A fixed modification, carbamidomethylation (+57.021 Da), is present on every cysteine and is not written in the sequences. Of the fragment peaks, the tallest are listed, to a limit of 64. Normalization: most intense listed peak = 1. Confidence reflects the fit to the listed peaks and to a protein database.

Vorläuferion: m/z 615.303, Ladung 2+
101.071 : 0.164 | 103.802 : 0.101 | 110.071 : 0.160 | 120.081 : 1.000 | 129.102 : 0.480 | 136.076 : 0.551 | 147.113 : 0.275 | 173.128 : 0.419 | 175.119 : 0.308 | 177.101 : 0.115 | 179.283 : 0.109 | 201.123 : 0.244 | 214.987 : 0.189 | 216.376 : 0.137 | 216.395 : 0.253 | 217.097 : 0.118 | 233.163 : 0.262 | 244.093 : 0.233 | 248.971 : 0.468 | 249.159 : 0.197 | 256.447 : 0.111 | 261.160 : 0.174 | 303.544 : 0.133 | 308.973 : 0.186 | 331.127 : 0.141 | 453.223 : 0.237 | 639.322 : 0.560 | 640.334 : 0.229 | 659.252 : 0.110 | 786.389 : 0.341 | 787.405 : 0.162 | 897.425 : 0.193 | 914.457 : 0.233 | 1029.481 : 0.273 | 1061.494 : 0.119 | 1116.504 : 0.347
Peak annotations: imm. Q = 101.071 | imm. F = 120.081 | a2 = 173.128 | y1 = 175.119 | b2 = 201.123 | internal-DQ = 244.093 | y3 = 453.223 | y5 = 639.322 | y6 = 786.389 | y7-NH3 = 897.425 | y7 = 914.457 | y8 = 1029.481 | y9 = 1116.504
Top candidate: ISDQFSVMFR [99%]
Modifications: none; Calculated monoisotopic mass: 1228.5910 Da; Bond coverage: 7 of 9; Measured neutral mass: 1228.591 Da; Residues whose order the peaks leave open: S6-V7, M8-F9

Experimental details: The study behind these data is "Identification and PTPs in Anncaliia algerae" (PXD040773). Material from Anncaliia algerae was analysed. Experimental condition: material: purified polar tubes from germinated spores; extract: total extract: 2.5% SDS with 100 mM DTT. The protein sample was treated with trypsin for digestion. Instrument and fragmentation method: Q Exactive HF, HCD.